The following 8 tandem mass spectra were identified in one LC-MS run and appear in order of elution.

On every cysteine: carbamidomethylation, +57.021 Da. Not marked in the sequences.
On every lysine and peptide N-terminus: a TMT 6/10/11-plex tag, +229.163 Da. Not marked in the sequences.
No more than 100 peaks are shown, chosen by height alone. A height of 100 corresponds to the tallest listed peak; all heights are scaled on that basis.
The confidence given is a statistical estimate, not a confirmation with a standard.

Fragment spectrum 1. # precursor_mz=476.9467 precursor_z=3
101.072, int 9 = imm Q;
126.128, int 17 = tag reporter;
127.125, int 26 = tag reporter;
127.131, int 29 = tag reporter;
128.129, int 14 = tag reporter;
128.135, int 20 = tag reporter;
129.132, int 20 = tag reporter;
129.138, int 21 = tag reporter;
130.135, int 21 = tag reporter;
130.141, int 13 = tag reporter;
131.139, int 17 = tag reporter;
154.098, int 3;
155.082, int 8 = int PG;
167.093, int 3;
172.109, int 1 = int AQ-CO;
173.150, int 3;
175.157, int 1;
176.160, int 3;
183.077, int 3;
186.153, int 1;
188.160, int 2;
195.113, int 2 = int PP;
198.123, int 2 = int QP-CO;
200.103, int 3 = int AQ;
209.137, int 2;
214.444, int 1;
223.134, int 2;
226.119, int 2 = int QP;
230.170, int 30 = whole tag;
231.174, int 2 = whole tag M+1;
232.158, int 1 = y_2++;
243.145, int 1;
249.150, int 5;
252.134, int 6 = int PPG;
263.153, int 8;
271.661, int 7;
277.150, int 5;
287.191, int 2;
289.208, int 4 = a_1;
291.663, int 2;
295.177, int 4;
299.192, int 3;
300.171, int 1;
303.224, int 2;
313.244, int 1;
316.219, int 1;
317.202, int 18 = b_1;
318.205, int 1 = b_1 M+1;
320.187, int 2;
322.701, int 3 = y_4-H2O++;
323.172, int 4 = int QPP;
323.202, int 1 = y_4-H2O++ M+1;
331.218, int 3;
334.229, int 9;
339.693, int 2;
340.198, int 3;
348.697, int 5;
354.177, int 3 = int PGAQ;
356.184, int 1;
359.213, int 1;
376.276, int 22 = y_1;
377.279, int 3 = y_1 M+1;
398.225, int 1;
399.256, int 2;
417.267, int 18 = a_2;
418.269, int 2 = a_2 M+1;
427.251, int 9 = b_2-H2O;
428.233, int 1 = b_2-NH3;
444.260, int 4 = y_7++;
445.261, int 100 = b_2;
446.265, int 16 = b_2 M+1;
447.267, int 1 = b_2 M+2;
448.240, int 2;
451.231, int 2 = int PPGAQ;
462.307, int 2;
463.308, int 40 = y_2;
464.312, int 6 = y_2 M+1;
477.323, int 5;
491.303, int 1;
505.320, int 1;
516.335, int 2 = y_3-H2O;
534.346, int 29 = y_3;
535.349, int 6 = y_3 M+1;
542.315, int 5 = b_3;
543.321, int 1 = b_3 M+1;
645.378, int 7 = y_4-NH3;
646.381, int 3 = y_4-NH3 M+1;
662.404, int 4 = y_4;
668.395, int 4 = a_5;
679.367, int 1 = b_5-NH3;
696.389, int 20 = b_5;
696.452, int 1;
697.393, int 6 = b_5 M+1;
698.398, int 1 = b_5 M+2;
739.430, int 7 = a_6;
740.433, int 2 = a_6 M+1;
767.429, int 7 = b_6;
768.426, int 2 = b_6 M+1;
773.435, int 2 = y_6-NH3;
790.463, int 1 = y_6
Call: SQPPGAQASK
Estimated confidence: 0.99
Not ruled out: none in contention
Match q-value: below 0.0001 | Taxon: Mus musculus | Neutral mass: 1427.818 Da | Residues whose order the peaks leave open: none

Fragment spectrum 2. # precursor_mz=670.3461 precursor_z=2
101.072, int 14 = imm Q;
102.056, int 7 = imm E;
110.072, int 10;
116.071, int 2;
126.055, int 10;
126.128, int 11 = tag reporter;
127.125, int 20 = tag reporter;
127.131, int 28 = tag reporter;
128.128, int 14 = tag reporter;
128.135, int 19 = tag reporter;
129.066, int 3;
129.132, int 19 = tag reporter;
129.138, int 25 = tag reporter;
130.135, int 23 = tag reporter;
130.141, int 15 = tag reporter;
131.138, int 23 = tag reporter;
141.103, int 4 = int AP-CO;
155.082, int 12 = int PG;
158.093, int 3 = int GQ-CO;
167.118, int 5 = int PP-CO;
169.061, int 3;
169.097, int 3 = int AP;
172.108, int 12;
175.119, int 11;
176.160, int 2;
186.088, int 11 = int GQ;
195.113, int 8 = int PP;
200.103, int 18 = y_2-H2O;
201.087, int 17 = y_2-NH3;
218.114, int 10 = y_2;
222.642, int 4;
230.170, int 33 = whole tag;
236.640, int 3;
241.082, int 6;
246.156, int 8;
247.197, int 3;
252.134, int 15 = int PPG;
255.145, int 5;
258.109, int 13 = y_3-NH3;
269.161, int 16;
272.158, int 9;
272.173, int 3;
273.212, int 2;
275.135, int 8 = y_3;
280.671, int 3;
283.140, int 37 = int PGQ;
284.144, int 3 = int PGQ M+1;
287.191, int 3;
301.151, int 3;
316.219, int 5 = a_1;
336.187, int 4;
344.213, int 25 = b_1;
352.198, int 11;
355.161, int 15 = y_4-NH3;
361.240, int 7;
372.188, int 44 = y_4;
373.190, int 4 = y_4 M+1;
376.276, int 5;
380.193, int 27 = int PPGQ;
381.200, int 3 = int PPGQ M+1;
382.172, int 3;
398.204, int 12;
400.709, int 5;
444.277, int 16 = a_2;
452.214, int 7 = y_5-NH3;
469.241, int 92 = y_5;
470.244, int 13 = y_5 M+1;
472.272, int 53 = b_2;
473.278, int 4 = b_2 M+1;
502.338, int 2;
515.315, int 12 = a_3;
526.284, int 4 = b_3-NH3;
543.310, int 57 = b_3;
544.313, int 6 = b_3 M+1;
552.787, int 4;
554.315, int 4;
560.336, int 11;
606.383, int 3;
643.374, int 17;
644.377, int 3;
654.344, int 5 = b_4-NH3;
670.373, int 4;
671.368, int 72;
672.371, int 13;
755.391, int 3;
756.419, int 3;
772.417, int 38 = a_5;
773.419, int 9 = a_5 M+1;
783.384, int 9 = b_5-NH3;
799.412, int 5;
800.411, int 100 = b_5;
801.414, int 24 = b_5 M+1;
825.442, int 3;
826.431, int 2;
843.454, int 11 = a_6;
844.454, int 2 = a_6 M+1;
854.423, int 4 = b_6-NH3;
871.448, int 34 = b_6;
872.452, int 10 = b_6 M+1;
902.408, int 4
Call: NQAQEAPPGQA
Estimated confidence: 0.99
Not ruled out: none in contention
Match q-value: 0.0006 | Taxon: Mus musculus | Neutral mass: 1338.678 Da | Residues whose order the peaks leave open: Q4-E5, Q10-A11

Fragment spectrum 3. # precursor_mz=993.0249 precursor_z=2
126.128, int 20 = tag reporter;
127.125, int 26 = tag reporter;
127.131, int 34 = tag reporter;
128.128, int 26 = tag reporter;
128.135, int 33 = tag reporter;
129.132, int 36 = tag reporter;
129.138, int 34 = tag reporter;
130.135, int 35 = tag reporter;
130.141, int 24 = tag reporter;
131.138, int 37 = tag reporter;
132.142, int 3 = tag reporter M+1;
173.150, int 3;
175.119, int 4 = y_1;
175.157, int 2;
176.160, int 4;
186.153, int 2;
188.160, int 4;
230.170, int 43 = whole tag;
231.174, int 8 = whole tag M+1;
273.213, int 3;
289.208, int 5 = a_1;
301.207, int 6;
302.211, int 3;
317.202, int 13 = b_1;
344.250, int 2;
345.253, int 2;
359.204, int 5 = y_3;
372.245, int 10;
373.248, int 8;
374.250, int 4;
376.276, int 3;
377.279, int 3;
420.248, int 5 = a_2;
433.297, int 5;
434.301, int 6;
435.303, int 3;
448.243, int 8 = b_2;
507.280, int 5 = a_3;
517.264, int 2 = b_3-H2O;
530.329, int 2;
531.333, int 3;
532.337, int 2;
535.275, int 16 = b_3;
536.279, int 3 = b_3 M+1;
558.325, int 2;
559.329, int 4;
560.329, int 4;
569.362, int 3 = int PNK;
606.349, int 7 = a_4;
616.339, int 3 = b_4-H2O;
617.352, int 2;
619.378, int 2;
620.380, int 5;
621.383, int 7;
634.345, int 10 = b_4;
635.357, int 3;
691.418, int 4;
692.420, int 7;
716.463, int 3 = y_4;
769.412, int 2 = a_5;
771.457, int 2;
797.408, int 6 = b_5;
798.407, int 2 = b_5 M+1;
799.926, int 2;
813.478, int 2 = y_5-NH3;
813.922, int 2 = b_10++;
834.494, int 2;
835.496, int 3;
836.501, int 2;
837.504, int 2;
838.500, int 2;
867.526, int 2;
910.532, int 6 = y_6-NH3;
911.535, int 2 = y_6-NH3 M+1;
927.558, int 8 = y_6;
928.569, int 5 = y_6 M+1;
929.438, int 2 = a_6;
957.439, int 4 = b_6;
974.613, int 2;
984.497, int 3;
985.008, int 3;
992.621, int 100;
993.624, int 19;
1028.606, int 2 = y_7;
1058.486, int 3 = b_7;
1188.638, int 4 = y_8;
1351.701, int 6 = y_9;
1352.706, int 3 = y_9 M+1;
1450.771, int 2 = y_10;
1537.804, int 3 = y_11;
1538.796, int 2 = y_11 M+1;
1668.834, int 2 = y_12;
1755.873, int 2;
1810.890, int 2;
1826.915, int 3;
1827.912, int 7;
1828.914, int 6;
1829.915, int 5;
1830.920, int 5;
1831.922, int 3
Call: SMSVYCTPNKPSR
Estimated confidence: 0.99
Not ruled out: none in contention
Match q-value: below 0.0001 | Taxon: Mus musculus | Neutral mass: 1984.035 Da | Residues whose order the peaks leave open: P8-N9, P11-S12

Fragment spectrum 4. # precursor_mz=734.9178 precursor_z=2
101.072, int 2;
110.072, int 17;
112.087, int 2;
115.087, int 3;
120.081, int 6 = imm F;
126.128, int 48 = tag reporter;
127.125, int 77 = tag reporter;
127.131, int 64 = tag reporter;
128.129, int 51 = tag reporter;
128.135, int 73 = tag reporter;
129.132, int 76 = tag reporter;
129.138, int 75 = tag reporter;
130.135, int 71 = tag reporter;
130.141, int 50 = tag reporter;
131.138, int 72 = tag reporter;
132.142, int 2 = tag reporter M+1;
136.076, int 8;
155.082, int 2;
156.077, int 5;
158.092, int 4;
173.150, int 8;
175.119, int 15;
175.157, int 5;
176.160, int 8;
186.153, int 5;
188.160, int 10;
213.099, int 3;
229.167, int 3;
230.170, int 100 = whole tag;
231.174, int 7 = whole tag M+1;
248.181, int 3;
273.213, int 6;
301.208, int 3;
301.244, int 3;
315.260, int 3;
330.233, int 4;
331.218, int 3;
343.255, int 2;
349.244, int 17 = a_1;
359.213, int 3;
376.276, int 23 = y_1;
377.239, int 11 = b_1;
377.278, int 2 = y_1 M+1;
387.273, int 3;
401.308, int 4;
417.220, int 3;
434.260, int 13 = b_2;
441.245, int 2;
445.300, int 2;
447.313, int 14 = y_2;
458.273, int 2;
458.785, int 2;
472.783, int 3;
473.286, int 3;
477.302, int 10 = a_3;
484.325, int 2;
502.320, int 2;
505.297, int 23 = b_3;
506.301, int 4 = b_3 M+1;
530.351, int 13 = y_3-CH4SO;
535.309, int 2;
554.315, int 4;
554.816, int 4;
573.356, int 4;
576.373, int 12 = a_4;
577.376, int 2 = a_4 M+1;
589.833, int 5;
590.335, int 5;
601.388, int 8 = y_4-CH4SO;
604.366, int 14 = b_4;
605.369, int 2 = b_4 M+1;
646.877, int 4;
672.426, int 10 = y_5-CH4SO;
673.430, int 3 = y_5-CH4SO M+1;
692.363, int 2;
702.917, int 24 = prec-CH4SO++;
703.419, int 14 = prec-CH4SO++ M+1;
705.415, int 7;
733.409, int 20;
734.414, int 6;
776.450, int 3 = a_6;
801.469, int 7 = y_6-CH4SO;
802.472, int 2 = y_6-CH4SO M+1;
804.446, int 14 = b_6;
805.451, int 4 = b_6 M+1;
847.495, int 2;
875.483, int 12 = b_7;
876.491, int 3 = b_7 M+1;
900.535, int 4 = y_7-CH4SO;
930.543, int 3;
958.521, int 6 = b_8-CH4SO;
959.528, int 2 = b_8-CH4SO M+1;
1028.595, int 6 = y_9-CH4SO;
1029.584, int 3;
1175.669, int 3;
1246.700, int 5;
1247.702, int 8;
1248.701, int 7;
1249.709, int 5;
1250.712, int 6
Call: FGAVEAAM[Oxidation]AK
Estimated confidence: 0.99
Not ruled out: none in contention
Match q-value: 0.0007 | Taxon: Mus musculus | Neutral mass: 1467.821 Da | Residues whose order the peaks leave open: E5-A6

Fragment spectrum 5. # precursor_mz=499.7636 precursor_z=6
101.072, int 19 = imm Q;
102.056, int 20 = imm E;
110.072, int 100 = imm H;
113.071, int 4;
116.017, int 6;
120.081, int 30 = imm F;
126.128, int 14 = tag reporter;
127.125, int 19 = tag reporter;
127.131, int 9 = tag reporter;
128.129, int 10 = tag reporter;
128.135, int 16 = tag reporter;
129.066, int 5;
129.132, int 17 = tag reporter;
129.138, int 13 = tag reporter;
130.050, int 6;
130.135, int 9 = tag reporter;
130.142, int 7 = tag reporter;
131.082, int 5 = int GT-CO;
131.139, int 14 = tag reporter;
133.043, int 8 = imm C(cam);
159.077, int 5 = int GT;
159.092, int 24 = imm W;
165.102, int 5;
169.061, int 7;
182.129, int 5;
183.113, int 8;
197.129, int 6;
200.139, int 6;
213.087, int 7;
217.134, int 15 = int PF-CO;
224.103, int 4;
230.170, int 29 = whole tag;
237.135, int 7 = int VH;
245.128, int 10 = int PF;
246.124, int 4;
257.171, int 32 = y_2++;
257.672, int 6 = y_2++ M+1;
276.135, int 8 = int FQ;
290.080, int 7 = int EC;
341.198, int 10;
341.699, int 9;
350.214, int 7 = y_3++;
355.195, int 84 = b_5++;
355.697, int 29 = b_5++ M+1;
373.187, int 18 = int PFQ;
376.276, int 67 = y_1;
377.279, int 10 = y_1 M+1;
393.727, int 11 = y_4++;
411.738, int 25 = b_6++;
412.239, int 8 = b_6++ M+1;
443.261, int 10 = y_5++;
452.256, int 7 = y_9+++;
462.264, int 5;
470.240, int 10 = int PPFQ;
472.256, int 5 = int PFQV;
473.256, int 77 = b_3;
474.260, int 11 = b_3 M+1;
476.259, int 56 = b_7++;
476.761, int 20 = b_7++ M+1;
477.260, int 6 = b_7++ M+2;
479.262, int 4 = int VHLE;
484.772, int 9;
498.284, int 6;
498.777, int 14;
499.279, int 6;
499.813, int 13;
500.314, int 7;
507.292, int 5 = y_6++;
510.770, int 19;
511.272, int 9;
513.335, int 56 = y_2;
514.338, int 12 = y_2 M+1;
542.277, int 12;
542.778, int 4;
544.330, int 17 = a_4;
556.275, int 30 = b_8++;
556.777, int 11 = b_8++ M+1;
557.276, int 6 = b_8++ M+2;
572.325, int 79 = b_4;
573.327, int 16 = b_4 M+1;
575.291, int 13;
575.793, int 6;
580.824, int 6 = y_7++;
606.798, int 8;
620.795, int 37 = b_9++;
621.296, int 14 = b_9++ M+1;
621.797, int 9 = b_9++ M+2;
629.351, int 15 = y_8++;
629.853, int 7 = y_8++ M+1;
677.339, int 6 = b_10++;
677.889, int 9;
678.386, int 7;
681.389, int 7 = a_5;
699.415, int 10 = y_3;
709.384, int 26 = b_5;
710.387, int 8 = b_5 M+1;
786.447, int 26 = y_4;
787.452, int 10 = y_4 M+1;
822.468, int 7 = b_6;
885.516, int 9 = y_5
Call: GADVHLECELQGTPPFQVSWHK
Estimated confidence: 0.99
Not ruled out: none in contention
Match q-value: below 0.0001 | Taxon: Mus musculus | Neutral mass: 2992.538 Da | Residues whose order the peaks leave open: G1-D3, Q11-T13

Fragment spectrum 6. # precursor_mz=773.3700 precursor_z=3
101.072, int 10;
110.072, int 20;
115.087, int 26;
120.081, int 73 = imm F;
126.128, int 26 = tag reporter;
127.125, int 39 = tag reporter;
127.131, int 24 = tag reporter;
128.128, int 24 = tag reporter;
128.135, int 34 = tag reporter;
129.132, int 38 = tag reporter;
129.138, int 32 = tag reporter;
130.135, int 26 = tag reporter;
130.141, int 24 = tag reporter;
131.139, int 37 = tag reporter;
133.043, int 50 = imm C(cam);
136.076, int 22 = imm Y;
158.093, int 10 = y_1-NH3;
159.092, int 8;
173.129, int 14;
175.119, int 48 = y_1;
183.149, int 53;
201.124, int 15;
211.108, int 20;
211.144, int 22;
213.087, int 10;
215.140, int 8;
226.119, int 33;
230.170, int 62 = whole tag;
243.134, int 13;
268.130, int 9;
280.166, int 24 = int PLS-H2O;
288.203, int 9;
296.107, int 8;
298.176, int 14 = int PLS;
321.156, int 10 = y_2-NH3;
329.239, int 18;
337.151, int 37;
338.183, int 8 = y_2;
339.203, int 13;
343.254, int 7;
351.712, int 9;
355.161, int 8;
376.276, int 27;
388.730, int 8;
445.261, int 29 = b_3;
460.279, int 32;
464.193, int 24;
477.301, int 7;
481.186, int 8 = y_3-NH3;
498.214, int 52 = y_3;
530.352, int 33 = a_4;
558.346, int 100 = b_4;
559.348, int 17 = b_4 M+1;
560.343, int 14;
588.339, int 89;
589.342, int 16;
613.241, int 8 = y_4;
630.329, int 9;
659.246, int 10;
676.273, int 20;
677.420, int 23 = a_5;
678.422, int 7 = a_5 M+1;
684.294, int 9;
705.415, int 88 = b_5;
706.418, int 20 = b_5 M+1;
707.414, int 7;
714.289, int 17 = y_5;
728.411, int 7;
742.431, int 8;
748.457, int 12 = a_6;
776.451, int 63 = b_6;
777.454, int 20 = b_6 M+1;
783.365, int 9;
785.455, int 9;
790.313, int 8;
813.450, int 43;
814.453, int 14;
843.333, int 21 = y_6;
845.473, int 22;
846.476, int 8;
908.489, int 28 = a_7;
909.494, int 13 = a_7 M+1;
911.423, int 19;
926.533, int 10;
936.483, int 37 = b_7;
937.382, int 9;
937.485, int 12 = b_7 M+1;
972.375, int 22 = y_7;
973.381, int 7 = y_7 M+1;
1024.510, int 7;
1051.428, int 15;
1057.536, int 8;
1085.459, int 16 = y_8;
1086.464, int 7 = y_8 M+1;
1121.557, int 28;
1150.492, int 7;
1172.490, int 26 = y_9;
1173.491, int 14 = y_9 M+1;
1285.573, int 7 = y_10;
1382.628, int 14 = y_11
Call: TGGLFACPLSLEETDCYR
Estimated confidence: 0.90
Not ruled out: none in contention
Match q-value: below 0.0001 | Taxon: Mus musculus | Neutral mass: 2317.088 Da | Residues whose order the peaks leave open: T1-G3

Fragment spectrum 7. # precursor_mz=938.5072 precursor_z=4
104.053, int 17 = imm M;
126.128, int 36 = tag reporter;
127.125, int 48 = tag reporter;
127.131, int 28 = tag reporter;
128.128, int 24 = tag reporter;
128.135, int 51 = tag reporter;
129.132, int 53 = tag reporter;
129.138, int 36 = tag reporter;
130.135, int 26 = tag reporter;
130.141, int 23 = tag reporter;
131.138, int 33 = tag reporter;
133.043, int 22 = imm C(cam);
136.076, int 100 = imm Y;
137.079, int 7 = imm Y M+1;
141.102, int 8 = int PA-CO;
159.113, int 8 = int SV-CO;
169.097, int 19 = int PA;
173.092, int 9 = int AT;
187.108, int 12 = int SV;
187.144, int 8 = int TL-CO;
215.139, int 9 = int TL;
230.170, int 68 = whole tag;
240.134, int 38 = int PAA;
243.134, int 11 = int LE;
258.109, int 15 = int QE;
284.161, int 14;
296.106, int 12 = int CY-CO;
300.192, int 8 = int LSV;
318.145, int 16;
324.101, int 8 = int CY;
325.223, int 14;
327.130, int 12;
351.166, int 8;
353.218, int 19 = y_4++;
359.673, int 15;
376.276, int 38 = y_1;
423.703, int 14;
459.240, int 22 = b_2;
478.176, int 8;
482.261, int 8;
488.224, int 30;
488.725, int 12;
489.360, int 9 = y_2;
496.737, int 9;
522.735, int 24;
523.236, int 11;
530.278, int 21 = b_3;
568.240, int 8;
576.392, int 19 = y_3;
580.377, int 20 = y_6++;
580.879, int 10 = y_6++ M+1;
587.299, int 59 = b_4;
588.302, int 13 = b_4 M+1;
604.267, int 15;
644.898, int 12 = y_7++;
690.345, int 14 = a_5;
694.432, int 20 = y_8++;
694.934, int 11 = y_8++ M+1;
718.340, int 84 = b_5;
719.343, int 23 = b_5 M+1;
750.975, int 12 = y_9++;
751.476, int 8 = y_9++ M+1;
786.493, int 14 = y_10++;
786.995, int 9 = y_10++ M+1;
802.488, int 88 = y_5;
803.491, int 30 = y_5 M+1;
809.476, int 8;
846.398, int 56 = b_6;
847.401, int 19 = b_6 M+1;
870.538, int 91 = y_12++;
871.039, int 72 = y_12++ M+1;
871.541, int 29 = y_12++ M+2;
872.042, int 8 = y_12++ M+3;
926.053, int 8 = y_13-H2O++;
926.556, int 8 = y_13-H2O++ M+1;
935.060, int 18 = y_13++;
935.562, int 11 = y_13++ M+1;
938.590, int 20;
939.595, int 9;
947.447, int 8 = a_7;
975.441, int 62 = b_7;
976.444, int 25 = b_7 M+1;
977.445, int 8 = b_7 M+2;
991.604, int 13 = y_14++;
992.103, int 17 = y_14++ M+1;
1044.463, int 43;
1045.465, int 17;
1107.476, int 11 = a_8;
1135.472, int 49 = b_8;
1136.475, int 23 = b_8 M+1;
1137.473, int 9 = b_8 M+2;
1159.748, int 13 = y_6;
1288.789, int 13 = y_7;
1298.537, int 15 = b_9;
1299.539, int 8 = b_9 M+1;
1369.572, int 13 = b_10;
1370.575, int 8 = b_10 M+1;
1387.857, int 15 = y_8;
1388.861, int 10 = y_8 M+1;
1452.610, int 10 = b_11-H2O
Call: NDAGMQECYATLSVLEPAAIVEKPESIK
Estimated confidence: 0.99
Not ruled out: none in contention
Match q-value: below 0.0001 | Taxon: Mus musculus | Neutral mass: 3750.000 Da | Residues whose order the peaks leave open: N1-D2, T11-V14, P17-A18

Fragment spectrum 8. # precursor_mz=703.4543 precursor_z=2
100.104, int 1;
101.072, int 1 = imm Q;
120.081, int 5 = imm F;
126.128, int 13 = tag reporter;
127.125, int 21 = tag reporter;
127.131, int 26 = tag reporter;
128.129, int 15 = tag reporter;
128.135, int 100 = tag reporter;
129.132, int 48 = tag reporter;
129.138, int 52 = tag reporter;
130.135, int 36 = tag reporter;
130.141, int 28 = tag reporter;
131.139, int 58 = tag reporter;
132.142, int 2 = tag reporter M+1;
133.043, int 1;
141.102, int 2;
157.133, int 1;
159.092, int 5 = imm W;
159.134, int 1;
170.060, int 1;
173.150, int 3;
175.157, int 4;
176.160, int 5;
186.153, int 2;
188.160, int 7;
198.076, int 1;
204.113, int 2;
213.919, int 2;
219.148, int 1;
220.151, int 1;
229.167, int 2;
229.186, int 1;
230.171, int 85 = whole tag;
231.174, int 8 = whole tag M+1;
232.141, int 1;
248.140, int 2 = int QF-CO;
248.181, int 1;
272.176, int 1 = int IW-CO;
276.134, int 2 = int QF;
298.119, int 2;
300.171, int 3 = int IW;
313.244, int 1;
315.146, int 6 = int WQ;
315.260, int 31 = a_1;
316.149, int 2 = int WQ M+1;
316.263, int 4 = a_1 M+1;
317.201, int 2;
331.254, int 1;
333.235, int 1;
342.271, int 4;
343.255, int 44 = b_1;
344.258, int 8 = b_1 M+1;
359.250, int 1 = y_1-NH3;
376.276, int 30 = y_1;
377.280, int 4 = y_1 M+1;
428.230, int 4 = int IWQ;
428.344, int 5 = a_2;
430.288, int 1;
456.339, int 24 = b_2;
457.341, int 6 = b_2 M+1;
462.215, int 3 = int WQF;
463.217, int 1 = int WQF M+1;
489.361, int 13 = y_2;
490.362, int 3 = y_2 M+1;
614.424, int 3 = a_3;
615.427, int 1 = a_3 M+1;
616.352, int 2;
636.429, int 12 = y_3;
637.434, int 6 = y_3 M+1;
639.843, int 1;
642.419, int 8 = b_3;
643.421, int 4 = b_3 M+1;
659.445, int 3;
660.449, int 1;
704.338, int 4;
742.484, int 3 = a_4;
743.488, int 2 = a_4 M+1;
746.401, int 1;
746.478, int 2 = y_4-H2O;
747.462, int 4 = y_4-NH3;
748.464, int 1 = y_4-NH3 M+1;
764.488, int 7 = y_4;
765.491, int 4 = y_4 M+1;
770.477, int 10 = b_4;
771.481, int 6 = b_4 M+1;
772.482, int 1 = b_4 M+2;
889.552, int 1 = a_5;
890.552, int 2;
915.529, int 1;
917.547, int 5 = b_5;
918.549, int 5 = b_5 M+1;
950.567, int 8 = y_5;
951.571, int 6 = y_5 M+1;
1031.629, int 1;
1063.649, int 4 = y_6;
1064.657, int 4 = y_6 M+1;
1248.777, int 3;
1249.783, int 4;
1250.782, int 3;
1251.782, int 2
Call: IIWQFIK
Estimated confidence: 0.95
Not ruled out: none in contention
Neutral mass: 1404.894 Da | Residues whose order the peaks leave open: none

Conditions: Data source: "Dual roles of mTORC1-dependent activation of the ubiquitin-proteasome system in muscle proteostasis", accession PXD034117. Sample source (organism): Mus musculus. Sample details: material: skeletal muscle. The proteins had been digested by trypsin. Source instrument: Q Exactive HF.